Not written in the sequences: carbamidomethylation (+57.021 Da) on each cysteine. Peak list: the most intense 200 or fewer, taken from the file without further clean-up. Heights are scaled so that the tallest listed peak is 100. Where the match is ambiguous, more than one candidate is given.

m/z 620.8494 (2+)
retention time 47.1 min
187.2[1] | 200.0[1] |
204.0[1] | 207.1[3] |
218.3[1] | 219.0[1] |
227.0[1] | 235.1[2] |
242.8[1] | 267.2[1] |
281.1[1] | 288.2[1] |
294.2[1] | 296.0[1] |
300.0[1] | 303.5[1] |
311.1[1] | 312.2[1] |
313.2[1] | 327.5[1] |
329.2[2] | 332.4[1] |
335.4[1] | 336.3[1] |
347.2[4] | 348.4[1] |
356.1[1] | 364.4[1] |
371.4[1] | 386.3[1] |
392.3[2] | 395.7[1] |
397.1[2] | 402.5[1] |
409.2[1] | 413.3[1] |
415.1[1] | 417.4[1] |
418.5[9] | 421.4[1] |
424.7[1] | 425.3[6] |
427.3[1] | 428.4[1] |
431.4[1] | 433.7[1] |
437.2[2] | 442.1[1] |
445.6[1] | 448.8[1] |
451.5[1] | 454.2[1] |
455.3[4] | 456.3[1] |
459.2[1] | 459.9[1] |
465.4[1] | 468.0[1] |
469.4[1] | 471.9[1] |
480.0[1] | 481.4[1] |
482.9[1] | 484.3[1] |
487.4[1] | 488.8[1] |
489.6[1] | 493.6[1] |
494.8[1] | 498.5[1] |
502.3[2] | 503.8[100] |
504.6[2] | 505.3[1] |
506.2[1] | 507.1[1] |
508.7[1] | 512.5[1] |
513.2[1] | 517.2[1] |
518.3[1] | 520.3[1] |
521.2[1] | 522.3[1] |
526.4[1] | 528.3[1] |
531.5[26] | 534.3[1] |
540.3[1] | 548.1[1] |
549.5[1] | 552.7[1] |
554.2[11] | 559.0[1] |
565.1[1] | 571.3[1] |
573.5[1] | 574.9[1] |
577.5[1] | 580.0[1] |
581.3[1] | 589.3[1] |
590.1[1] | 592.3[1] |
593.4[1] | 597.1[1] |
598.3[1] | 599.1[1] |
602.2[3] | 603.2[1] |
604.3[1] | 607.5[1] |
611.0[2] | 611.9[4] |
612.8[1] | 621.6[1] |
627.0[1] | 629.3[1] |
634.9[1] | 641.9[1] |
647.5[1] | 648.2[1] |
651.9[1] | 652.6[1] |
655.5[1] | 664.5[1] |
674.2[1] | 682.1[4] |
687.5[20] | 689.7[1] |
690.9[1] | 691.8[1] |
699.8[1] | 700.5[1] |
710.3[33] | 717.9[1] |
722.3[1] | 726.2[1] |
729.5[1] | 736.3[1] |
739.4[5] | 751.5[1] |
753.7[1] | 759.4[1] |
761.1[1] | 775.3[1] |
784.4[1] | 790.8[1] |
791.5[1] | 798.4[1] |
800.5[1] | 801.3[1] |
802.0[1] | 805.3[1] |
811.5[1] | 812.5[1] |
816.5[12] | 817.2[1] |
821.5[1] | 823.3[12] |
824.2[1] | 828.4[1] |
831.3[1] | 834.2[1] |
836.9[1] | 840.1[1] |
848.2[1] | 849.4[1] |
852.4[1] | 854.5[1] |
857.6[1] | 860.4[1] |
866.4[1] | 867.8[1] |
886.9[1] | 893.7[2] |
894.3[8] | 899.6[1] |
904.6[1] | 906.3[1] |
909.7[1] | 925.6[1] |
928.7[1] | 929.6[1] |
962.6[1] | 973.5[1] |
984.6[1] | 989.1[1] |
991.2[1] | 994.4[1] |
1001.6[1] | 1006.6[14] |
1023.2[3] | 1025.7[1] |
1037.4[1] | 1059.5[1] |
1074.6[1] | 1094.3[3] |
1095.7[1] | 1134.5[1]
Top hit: [Gln->pyro-Glu]-QSIIEGVIAEAK 90%
Modified residues: cyclisation to pyroglutamate on the N-terminus; Calculated mass: 1239.6711 Da; Precursor error: +10.6 ppm; Protein's organism: Anaerotignum neopropionicum; Observed mass: 1239.684 Da
Identified fragments: 347.2 (y3) | 418.5 (y4) | 531.5 (y5) | 687.5 (y7) | 816.5 (y8) | 425.3 (b4) | 554.2 (b5) | 710.3 (b7) | 823.3 (b8) | 894.3 (b9) | 1094.3 (b11) | 1006.6 (b10-NH3) | 611.9 (precursor-H2O^2) | 824.2 (b8 13C)

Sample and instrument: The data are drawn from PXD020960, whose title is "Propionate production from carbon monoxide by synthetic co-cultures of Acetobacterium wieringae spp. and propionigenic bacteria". Species in the dataset: Acetobacterium wieringae and Anaerotignum neopropionicum DSM 3847. The sample: strain: Acetobacterium wieringae strain JM + Anaerotignum neopropionicum DSM 3847; material: cell pellet; treatment: carbon monoxide with 20 mM acetate; medium: basal medium with 1 mM formate, 0.1 g/L yeast extract, 20 mM acetate, CO/N2/CO2 (50:30:20) headspace; time: day 15; extract: SDS lysate, in-gel trypsin digest; fraction: gel slice 3. Peptides were generated by digestion with trypsin. The peptide ions were fragmented by CID; the mass spectrometer was LTQ Orbitrap. Fragment m/z values are accurate only to about 0.5.